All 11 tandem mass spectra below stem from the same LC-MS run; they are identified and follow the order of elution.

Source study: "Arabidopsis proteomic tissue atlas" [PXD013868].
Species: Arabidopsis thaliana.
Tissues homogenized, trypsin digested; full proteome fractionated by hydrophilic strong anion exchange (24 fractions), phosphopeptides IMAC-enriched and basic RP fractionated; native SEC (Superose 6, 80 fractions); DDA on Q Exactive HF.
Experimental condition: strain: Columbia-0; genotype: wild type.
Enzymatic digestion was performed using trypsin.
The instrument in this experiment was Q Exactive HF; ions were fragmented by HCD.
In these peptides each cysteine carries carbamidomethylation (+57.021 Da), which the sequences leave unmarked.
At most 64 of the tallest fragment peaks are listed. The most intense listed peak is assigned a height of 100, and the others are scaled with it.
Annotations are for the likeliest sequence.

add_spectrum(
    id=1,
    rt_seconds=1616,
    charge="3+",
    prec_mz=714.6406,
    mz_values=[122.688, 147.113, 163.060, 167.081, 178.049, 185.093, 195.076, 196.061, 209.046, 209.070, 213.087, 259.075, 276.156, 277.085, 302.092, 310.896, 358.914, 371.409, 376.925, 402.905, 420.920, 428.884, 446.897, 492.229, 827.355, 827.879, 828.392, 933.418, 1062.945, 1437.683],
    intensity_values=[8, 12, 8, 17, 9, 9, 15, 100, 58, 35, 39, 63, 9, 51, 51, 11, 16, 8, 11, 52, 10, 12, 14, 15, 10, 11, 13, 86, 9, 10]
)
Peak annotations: y1 (147.113), b2-CH4SO (213.087), b2-H2O (259.075), y2 (276.156), b2 (277.085), y4 (492.229), y17 2+ (933.418), y13 (1437.683)
Potential peptides:
- EM[Oxidation]PDTDTGKETQDSVSEEK (90%)
Elemental formula: C84H136N22O41S; Explained intensity: 37%; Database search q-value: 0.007; Residues the ladder does not order: E1-M2, P3-D6, T7-V15, S16-E17

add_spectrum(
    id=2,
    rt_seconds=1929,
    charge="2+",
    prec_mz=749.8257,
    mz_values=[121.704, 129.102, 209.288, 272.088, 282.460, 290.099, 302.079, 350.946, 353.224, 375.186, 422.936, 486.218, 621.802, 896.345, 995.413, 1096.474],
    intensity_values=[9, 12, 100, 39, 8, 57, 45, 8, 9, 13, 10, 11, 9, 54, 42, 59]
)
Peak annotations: y1-H2O (129.102), b3-H2O (272.088), b3 (290.099), int(TVSS) (375.186), b5-H2O (486.218), y8 (896.345), y9 (995.413), y10 (1096.474)
Potential peptides:
- SSDITVSSDDEESK (90%)
Elemental formula: C58H95N15O31; Explained intensity: 59%; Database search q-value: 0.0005; Residues the ladder does not order: S1-D3, S7-K14

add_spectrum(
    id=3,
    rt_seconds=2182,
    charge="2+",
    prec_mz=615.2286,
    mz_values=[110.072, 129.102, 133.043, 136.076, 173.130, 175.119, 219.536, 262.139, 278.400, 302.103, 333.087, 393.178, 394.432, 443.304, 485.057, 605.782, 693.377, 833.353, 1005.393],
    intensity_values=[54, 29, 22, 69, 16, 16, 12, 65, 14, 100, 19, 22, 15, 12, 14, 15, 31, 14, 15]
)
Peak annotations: y1-H2O (129.102), a1 (133.043), y2 (262.139), b3 (333.087), y3 (393.178)
Potential peptides:
- CGDDM[Oxidation]ELMDK (85%)
Elemental formula: C46H76N12O21S3; Explained intensity: 28%; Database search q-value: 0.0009; Residues the ladder does not order: C1-D3, D4-L7, D9-K10

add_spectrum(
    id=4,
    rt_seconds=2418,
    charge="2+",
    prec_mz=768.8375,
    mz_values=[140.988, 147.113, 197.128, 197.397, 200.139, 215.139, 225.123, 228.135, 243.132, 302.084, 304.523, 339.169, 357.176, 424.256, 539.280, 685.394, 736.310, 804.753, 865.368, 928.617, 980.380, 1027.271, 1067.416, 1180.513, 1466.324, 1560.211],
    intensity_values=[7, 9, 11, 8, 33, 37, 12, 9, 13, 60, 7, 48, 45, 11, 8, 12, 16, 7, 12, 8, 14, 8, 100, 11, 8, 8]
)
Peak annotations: y1 (147.113), int(LN-CO) (200.139), a2 (215.139), b2-H2O (225.123), int(LN) (228.135), b2 (243.132), b3-H2O (339.169), b3 (357.176), b5-H2O (539.280), y7 (736.310), y8 (865.368), y9 (980.380), y10 (1067.416), y11 (1180.513)
Potential peptides:
- ELNISDEDNEGSSK (99%)
Elemental formula: C60H97N17O30; Explained intensity: 70%; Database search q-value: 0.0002; Residues the ladder does not order: E1-L2, D8-S13

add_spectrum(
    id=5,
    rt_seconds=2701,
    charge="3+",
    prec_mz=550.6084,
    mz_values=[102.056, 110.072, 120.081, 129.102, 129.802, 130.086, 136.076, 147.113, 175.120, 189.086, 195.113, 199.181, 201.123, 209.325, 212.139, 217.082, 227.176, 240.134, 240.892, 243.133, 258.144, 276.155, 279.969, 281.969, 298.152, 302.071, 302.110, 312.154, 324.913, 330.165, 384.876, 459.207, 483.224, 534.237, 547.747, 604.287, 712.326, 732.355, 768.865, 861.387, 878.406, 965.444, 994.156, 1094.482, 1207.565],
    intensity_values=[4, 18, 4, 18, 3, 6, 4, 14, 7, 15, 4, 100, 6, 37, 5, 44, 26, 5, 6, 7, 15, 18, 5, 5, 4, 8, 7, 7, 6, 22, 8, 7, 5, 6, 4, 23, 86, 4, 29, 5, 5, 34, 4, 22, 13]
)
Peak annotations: imm E (102.056), y1-H2O (129.102), y1-NH3 (130.086), y1 (147.113), int(SE-CO) (189.086), a2 (199.181), int(LS) (201.123), int(SE) (217.082), b2 (227.176), int(EL) (243.133), y2-H2O (258.144), y2 (276.155), int(LSE-H2O) (312.154), int(LSE) (330.165), int(SELE) (459.207), y8 2+ (483.224), y4 (534.237), y9 2+ (547.747), y10 2+ (604.287), y12 2+ (712.326), y13 2+ (768.865), y7-NH3 (861.387), y7 (878.406), y8 (965.444), y9 (1094.482), y10 (1207.565)
Potential peptides:
- ILSELESSKEEEEK (99%)
Elemental formula: C69H116N16O30; Explained intensity: 79%; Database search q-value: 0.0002; Residues the ladder does not order: S3-E4, S8-E10

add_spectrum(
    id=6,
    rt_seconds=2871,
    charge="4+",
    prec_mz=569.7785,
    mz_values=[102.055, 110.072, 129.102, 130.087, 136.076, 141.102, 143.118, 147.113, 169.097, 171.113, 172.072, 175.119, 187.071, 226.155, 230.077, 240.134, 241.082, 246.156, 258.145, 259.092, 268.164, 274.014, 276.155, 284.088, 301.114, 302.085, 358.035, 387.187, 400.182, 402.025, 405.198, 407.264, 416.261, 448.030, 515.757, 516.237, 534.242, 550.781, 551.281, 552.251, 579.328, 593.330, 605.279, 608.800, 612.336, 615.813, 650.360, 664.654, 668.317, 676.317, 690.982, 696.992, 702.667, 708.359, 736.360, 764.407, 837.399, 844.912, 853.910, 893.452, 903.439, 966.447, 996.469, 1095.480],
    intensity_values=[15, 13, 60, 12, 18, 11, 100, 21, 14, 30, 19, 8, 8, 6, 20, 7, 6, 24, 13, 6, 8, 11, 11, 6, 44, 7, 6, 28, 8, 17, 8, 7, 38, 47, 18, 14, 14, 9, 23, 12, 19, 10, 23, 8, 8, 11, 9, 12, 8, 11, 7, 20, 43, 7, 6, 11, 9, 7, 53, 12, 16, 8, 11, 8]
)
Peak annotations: imm E (102.055), y1-H2O (129.102), y1-NH3 (130.087), a2 (143.118), y1 (147.113), b2 (171.113), int(NGE) (301.114), int(KEE) (387.187), int(VNGE) (400.182), y3 (407.264), y5 (593.330), int(PKEEK) (612.336), y17 3+ (664.654), y18 3+ (702.667), y6 (708.359), y7 (837.399), y14-H2O 2+ (844.912), y14 2+ (853.910), y15 2+ (903.439), y8 (966.447), y17 2+ (996.469), y9 (1095.480)
Potential peptides:
- AVNGEVPKEEKEEEDGEFIK (99%)
Elemental formula: C98H154N24O38; Explained intensity: 48%; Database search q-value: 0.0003; Residues the ladder does not order: A1-V2, G4-E5, P7-K11, G16-E17, F18-I19

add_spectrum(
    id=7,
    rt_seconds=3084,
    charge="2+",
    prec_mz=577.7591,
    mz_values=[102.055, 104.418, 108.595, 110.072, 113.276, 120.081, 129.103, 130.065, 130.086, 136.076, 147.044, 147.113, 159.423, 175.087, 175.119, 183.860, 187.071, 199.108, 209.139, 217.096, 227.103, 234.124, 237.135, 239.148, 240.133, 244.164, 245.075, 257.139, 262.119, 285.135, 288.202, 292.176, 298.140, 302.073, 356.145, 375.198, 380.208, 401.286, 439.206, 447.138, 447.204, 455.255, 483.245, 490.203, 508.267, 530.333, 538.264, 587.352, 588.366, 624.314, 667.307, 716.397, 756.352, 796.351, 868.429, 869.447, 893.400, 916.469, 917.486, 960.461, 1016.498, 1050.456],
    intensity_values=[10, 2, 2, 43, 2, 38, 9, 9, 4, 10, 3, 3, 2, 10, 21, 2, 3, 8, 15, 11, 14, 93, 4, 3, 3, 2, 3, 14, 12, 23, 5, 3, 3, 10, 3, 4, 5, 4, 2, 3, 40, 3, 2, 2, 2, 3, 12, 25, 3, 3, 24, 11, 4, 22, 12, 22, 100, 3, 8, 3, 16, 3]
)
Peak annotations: imm E (102.055), imm F (120.081), imm Y (136.076), y1 (175.119), int(PE-CO) (199.108), int(PE) (227.103), a2 (234.124), b2 (262.119), int(PEE) (356.145), y3 (375.198), y7 2+ (447.204), y4 (538.264), y5 (667.307), y6 (796.351), y7 (893.400)
Potential peptides:
- NFPEEYAER (99%)
Elemental formula: C51H71N13O18; Explained intensity: 55%; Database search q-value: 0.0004; Residues the ladder does not order: N1-F2, A7-E8

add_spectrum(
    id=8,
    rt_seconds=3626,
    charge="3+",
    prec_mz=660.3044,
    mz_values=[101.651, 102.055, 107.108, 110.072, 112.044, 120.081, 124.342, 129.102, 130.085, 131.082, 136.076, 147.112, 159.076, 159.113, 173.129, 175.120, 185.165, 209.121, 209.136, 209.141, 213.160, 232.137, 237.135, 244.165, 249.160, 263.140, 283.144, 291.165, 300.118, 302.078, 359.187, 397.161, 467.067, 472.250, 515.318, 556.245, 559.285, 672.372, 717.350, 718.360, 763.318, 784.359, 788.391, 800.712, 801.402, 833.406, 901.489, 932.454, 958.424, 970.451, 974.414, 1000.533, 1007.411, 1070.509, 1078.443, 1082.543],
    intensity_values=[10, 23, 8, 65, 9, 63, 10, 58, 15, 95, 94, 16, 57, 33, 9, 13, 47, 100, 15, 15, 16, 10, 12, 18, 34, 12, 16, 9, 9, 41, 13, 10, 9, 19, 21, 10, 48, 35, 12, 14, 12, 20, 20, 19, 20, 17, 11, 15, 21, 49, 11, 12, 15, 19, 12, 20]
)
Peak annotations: imm E (102.055), y1-H2O (129.102), y1-NH3 (130.085), y1 (147.112), y2 (244.165), b6 2+ (359.187), b6 (717.350), y6 (763.318), b7 (788.391), b8 (901.489), y8 (1007.411), b10-NH3 (1070.509), y9 (1078.443)
Potential peptides:
- KDTVCIALADETCEEPK (90%)
Elemental formula: C81H135N21O32S2; Explained intensity: 17%; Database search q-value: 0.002; Residues the ladder does not order: K1-I6, D10-E11, T12-E15

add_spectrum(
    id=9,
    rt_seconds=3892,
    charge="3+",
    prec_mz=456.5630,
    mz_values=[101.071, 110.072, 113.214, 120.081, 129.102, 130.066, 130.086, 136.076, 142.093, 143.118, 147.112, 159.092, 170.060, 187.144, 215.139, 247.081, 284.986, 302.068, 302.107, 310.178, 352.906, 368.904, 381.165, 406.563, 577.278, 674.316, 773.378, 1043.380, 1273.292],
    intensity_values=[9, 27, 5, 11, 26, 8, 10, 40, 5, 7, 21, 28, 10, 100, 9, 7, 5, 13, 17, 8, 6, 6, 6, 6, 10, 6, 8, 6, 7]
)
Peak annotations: imm H (110.072), y1-H2O (129.102), y1-NH3 (130.086), imm Y (136.076), y1 (147.112), imm W (159.092), a2 (187.144), b2 (215.139), y2 (310.178), int(WGH) (381.165), y9 2+ (577.278), y5 (674.316), y6 (773.378)
Potential peptides:
- TLWGHVSNYYK (99%)
Elemental formula: C65H90N16O17; Explained intensity: 70%; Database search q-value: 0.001; Residues the ladder does not order: T1-L2, W3-H5, S7-Y9

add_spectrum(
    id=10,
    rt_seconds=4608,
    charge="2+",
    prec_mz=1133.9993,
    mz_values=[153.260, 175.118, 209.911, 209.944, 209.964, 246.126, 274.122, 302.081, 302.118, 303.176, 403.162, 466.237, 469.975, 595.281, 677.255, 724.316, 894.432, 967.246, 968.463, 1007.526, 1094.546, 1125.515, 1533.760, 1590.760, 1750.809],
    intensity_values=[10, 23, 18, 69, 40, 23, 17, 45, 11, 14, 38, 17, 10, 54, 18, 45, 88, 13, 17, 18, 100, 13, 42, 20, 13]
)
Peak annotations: y1 (175.118), a2 (246.126), b2 (274.122), y2 (303.176), b3 (403.162), y3 (466.237), y4 (595.281), y5 (724.316), y7 (894.432), y8 (1007.526), y9 (1094.546), precursor-NH3 2+ (1125.515), y13 (1533.760), y14 (1590.760), y15 (1750.809)
Potential peptides:
- CLENCGPENVSLGLEEYQR (90%)
Elemental formula: C93H147N27O35S2; Explained intensity: 68%; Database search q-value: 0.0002; Residues the ladder does not order: C1-L2, P7-V10, G13-L14

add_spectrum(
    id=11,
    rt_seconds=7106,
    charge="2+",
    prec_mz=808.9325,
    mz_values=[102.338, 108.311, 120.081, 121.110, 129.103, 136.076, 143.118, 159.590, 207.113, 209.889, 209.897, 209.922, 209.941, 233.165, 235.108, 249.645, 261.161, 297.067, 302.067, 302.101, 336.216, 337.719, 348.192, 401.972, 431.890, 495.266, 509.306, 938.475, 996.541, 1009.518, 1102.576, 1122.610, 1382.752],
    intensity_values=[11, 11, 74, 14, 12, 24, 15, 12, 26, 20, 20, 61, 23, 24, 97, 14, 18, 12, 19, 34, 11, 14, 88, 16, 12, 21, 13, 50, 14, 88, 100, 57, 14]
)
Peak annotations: imm F (120.081), y1-H2O (129.103), imm Y (136.076), a2 (207.113), int(LF-CO) (233.165), b2 (235.108), int(LF) (261.161), b3 (348.192), b4 (495.266), y8 (938.475), y9 (1009.518), y10 (1122.610), y12 (1382.752)
Potential peptides:
- YALFLATLDSEFVK (90%)
Elemental formula: C78H117N15O22; Explained intensity: 57%; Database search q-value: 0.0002; Residues the ladder does not order: Y1-A2, T7-K14